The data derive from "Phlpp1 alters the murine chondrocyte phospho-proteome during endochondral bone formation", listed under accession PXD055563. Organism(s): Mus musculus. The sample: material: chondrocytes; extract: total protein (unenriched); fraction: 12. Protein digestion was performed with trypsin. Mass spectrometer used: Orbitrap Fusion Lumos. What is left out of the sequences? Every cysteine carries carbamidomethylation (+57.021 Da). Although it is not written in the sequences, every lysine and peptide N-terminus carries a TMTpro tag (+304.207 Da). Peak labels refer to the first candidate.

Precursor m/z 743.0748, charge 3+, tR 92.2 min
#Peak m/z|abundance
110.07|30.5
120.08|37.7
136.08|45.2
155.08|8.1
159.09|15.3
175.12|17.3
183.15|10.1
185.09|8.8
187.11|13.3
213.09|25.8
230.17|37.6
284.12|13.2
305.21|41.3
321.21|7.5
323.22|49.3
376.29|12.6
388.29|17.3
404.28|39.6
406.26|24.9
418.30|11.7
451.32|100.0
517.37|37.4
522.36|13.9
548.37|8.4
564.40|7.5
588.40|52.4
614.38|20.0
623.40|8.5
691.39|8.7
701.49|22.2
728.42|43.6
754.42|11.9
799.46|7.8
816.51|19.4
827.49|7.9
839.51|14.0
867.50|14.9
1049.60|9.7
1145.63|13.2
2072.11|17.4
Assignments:
- y1 +K, 451.32
- y2 +Y, 614.38
- y3 +N, 728.42
- y4 +A, 799.46
- b1 +V, 404.28
- b2 +I, 517.37
- b3 +A, 588.40
- b4 +I, 701.49
- b5 +N(+0.98), 816.51
- b8 +VDD, 1145.63
- a1, 376.29
- int DP-CO, 185.09
- int DP, 213.09
- int PDA, 284.12
- Imm-Y, 136.08
- tag ion, 305.21
Peptide call: VIAIN(+0.98)VDDPDAANYK 0.99
Chemical formula: C87[13C]14H161N19[15N]4O32; Calculated monoisotopic mass: 2226.2029 Da; Mass error: -0.2 ppm; Intensity explained: 55%; Cleavages seen: 10 of 14; Organism: Mus musculus; Neutral mass: 2226.203 Da; Order not fixed by the main ion series: V6-D8, P9-A11